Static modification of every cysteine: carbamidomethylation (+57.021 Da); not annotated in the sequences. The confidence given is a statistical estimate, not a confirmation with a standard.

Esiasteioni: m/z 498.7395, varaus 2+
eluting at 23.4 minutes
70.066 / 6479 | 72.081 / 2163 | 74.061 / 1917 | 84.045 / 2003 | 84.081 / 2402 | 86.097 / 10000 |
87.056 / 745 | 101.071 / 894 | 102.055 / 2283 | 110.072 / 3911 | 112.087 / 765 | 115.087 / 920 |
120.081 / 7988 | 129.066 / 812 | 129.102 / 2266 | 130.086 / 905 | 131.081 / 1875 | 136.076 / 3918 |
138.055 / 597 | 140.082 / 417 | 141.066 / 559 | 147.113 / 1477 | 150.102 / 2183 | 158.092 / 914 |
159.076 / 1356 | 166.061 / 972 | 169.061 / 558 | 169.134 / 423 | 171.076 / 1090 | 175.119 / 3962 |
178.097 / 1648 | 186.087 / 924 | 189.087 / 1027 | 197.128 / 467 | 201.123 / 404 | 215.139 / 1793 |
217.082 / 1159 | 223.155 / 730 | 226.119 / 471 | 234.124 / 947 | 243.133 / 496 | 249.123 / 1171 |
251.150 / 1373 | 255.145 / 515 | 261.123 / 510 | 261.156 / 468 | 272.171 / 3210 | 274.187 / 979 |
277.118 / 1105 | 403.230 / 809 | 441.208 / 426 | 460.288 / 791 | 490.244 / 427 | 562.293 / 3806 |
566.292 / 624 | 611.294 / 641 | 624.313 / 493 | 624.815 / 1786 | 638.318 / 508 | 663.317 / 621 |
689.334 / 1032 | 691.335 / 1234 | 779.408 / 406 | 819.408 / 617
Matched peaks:
175.119: y1 +R
562.293: y6
691.335: y7 +E
159.076: b2 +SA
158.092: y1-17
141.066: b2-18
131.081: a2
74.061: immonium T
84.045: immonium E-18
102.055: immonium E
112.087: immonium R-17
120.081: immonium F
Top candidate: SAFEGATSAR
Match probability: 0.90
Next best: -
Modifications: none
Formula: C41H65N13O16
Monoisotopic mass: 995.4672 Da
Intensity explained: 29%
Protein's organism: Sparus aurata
Residues whose order the peaks leave open: S1-A2, G5-A9

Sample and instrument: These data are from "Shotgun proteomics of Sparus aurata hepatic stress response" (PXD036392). The material is from Sparus aurata. The sample: material: liver; trial: net handling; time: 45 days. Proteins were subjected to digestion with trypsin. Recorded on Q Exactive.